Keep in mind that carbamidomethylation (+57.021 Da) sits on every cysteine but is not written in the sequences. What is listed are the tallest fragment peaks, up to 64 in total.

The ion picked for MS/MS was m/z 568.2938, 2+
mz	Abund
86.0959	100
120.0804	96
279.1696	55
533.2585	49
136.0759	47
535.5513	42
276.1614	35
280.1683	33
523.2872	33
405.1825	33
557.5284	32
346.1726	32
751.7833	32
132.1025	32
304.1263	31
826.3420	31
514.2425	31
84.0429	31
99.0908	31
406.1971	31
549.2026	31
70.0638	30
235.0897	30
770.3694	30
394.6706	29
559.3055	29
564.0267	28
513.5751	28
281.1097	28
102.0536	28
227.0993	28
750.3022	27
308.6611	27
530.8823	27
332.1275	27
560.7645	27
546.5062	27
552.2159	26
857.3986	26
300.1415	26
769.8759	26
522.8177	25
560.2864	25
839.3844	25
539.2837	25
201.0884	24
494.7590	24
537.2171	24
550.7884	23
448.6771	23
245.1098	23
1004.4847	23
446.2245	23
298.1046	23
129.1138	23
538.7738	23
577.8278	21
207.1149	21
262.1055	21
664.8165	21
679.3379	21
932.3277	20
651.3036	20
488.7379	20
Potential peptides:
1. RQEQLDSFL 0.90
Bond coverage: 3 of 8
Neutral mass: 1134.573 Da
Order not shown by the fragments: R1-D6
Assignments:
m/z 132.1025: y1 +L
m/z 279.1696: y2 +F
m/z 770.3694: b6
m/z 857.3986: b7 +S
m/z 1004.4847: b8 +F
m/z 839.3844: b7-H2O
m/z 129.1138: a1
m/z 84.0429: imm E-H2O
m/z 86.0959: imm L/I
m/z 102.0536: imm E
m/z 120.0804: imm F

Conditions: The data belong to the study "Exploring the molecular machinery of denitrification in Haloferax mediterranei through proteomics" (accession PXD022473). The sample was prepared from Haloferax mediterranei ATCC 33500. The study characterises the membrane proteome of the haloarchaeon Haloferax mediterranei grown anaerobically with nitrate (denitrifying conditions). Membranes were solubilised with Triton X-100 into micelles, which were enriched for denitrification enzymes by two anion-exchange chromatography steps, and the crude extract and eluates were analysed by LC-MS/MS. The peptides result from digestion with trypsin. For these spectra the fragmentation method was CID.